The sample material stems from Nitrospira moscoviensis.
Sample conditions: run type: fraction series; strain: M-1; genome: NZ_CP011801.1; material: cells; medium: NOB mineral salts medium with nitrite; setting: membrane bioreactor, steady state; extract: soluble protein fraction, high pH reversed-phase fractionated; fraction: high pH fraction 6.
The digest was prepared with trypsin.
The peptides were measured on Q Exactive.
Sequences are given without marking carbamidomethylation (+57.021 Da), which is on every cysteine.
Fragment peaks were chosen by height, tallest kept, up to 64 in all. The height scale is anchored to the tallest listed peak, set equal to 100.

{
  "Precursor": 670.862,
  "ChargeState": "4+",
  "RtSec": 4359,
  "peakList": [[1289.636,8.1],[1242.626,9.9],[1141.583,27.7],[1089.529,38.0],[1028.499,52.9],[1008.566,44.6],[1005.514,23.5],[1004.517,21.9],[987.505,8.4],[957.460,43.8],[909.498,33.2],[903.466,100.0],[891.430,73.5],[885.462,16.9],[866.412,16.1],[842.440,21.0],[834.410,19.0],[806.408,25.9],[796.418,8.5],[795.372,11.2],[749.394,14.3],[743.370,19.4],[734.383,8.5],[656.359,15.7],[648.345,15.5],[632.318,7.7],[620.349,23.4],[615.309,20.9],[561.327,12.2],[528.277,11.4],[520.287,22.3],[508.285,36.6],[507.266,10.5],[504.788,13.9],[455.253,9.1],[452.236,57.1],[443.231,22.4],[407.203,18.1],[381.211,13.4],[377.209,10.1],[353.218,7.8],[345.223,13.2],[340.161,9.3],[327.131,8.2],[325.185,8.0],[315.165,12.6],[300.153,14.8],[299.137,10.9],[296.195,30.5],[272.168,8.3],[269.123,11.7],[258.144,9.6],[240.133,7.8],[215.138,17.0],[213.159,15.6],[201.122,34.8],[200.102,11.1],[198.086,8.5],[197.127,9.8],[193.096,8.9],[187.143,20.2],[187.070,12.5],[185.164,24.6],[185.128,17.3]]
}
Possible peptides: {"LVEKGEPVGVIAAQSIGEPGTQLTMR": 0.99}
Modified residues: none | Theoretical neutral mass: 2679.4266 Da | Share of listed intensity explained: 55% | Backbone bonds with an ion: 14 of 25 | Species: Nitrospira moscoviensis | Measured neutral mass: 2679.419 Da
Ion assignments:
407.203,y_3
520.287,y_4
648.345,y_5
749.394,y_6
806.408,y_7
903.466,y_8
452.236,y_8++
1089.529,y_10
1289.636,y_12
213.159,b_2
656.359,b_6
377.209,b_7++
909.498,b_9
455.253,b_9++
1008.566,b_10
504.788,b_10++
561.327,b_11++
885.462,y_8-H2O
443.231,y_8-H2O++
1004.517,y_20-NH3++
185.164,a_2
185.128,internal IA
187.070,internal GE
187.143,internal LT-CO
197.127,internal PV
200.102,internal AQ
201.122,internal SI
215.138,internal LT
240.133,internal EK-H2O
258.144,internal EK
300.153,internal IGE
315.165,internal EKG
353.218,internal PVGV
Further peaks fit a co-eluting peptide: LGLQHAPESALGYYYLGR/3 at m/z 670.01, with y_3 345.223, y_4 508.285, b_6 620.349, y_6 834.410, y_7 891.430